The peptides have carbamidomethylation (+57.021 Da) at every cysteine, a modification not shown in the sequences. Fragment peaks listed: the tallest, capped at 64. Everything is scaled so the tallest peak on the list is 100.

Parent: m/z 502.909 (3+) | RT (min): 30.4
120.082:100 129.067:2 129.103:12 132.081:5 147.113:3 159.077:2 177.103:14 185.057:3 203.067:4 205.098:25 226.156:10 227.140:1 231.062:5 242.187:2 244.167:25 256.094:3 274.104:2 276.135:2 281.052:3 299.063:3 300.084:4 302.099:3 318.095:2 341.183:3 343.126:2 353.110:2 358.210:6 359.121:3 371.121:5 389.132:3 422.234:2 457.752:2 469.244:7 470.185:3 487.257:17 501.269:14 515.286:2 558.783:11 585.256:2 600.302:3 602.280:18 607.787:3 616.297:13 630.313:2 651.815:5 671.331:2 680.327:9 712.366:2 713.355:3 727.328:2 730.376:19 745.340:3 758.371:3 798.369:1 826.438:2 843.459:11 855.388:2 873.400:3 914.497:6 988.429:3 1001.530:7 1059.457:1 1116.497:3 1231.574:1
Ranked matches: {"FGAN(deam)DSALKDENPK": "high, 99%"}
Chemical formula: C64H99N17O25; Bonds covered: 13 of 13; From protein: Isoamyl acetate-hydrolyzing esterase 1 homolog (IAH1, Q2TAA2); Taxon: Homo sapiens; Residues the ladder does not order: none
Peak labels: {"120.082": "imm(F)", "129.067": "internal GA", "129.103": "y1-18", "147.113": "y1", "159.077": "internal SA", "177.103": "a2", "185.057": "internal DS-18", "203.067": "internal DS", "205.098": "b2", "226.156": "y2-18", "227.140": "y2-17", "231.062": "internal N(deam)D", "242.187": "internal LK", "244.167": "y2", "256.094": "internal DSA-18", "274.104": "internal DSA", "276.135": "b3", "300.084": "internal N(deam)DS-18", "302.099": "internal AN(deam)D", "318.095": "internal N(deam)DS", "341.183": "y3-17", "358.210": "y3", "359.121": "internal DEN", "389.132": "internal AN(deam)DS", "422.234": "y7^2+", "457.752": "y8^2+", "469.244": "y4-18", "487.257": "y4", "501.269": "y9^2+", "558.783": "y10^2+", "585.256": "y5-17", "602.280": "y5", "607.787": "y11-17^2+", "616.297": "y11^2+", "651.815": "y12^2+", "680.327": "y13^2+", "712.366": "y6-18", "713.355": "y6-17", "730.376": "y6", "826.438": "y7-17", "843.459": "y7", "914.497": "y8", "1001.530": "y9"}

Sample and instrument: Species: Homo sapiens. Tandem mass spectra were obtained by HCD.